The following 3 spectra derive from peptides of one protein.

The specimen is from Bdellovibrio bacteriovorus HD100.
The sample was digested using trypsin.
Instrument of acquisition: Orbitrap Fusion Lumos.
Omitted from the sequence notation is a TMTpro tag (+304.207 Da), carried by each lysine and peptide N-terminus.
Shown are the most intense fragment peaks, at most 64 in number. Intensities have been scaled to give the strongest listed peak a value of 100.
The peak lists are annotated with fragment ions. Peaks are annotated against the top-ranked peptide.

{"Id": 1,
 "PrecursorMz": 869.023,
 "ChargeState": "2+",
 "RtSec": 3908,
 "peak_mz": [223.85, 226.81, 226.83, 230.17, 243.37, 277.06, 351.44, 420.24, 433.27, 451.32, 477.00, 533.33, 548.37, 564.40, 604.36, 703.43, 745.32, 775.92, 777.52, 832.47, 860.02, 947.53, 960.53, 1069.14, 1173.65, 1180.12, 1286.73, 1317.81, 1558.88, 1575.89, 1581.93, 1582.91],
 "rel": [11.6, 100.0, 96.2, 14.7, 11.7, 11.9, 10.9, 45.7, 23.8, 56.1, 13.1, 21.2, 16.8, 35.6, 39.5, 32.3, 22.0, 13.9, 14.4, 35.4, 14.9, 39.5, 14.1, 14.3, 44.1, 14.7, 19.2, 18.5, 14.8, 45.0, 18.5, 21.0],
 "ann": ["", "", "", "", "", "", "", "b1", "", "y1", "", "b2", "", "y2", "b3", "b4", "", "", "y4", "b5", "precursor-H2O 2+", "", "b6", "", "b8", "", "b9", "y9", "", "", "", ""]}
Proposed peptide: DLAVEQNVIK
Match confidence: 99%

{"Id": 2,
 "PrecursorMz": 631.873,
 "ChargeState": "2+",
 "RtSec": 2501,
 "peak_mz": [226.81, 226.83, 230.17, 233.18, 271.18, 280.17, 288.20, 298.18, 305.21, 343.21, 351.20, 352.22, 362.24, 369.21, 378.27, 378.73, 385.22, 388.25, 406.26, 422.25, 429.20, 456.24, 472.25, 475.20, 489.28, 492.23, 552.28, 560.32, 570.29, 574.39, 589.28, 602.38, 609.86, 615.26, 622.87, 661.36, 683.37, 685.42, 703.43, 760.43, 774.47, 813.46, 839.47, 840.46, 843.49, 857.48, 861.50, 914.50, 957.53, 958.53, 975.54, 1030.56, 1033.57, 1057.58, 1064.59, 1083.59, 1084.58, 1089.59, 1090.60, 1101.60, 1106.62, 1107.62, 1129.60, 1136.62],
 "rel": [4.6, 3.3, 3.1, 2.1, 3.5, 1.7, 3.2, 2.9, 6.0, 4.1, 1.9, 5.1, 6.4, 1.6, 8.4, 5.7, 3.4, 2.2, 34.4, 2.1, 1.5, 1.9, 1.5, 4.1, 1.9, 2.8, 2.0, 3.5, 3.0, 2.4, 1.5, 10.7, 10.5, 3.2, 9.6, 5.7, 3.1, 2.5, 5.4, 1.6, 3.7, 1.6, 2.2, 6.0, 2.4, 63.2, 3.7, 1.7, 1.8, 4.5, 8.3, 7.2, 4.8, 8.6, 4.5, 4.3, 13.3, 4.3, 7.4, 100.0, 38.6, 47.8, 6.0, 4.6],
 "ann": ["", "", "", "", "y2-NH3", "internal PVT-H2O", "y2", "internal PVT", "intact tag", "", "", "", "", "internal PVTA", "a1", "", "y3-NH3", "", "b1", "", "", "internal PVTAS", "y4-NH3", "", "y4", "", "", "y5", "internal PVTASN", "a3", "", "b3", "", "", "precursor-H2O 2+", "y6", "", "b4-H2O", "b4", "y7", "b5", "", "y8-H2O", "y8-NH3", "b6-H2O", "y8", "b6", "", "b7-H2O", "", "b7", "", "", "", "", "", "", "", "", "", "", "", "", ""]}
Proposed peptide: TPVTASNIR
Match confidence: 99%

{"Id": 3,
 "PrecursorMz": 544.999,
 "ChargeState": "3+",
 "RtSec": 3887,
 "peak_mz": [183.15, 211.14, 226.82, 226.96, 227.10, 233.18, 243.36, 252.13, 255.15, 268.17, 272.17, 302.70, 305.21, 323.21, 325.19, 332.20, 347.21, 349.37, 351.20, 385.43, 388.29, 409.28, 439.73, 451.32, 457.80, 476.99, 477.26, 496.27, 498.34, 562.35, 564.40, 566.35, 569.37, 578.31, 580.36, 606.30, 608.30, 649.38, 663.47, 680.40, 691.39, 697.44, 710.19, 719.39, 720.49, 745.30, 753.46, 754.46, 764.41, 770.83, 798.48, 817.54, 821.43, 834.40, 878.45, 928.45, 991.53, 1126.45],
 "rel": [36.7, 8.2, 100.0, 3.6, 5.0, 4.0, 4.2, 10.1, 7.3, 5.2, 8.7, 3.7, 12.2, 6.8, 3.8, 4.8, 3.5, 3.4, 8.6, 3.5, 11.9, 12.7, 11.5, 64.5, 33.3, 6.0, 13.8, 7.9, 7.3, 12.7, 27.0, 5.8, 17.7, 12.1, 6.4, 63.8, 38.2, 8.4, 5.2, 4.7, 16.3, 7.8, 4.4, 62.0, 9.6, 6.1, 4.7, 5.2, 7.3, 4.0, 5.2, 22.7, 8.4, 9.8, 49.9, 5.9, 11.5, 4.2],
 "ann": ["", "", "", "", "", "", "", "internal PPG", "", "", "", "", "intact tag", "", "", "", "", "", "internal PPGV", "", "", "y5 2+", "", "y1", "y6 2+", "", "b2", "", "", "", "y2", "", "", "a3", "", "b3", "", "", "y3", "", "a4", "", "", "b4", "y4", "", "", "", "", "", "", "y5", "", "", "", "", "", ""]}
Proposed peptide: GDELPPGVIK
Match confidence: 99%

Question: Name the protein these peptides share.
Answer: DNA-directed RNA polymerase subunit beta (rpoB, Q6MJ09).

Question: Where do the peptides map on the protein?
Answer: TPVTASNIR (14-22), DLAVEQNVIK (981-990), GDELPPGVIK (1080-1089).

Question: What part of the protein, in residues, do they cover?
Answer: They cover 29 of 1412 residues (2%).